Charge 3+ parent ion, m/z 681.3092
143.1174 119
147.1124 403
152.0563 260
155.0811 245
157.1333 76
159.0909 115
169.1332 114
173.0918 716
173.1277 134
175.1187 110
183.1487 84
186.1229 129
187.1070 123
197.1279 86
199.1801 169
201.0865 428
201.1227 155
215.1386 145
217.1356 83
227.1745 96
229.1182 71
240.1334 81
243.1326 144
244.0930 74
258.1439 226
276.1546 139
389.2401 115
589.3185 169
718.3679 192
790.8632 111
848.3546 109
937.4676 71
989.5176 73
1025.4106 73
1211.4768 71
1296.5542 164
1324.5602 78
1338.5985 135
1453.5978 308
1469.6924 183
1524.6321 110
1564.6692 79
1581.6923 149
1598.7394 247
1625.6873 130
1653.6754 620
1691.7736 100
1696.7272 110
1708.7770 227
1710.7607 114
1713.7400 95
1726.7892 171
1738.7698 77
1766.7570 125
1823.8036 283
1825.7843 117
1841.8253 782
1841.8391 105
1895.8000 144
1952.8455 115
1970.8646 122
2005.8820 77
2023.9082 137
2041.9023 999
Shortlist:
* AEDQELESLSAIEAELEK plus a calcium ion in place of two protons (+37.947 Da), site not determined (good, 90%)
Species: Mus musculus
Neutral mass: 2040.906 Da
Annotation:
143.1174 119 unassigned
147.1124 403 y1
152.0563 260 unassigned
155.0811 245 unassigned
157.1333 76 unassigned
159.0909 115 unassigned
169.1332 114 unassigned
173.0918 716 a2
173.1277 134 internal-SL-CO
175.1187 110 unassigned
183.1487 84 unassigned
186.1229 129 unassigned
187.1070 123 unassigned
197.1279 86 unassigned
199.1801 169 unassigned
201.0865 428 b2
201.1227 155 internal-SL
215.1386 145 internal-EL-CO
217.1356 83 unassigned
227.1745 96 unassigned
229.1182 71 unassigned
240.1334 81 unassigned
243.1326 144 internal-EL
244.0930 74 internal-DQ
258.1439 226 y2-H2O
276.1546 139 y2
389.2401 115 y3
589.3185 169 y5
718.3679 192 y6
790.8632 111 y14-H2O++
848.3546 109 unassigned
937.4676 71 unassigned
989.5176 73 y9
1025.4106 73 unassigned
1211.4768 71 b11
1296.5542 164 a12
1324.5602 78 b12
1338.5985 135 y12-H2O
1453.5978 308 b13
1469.6924 183 y13
1524.6321 110 b14
1564.6692 79 unassigned
1581.6923 149 y14-NH3
1598.7394 247 y14
1625.6873 130 a15
1653.6754 620 b15
1691.7736 100 unassigned
1696.7272 110 unassigned
1708.7770 227 y15-H2O
1710.7607 114 unassigned
1713.7400 95 unassigned
1726.7892 171 y15
1738.7698 77 a16
1766.7570 125 b16
1823.8036 283 y16-H2O
1825.7843 117 unassigned
1841.8253 782 unassigned
1841.8391 105 y16
1895.8000 144 b17
1952.8455 115 y17-H2O
1970.8646 122 y17
2005.8820 77 unassigned
2023.9082 137 unassigned
2041.9023 999 parent

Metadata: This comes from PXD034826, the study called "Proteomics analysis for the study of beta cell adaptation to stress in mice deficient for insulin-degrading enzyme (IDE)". The biological material was derived from Mus musculus. Recorded for this sample: strain: NOD; material: pancreatic islets. Digestion protease: trypsin. The measurements were made on timsTOF. These are deconvoluted peaks, so an ion of higher charge, the precursor included, can appear at its 1+ m/z.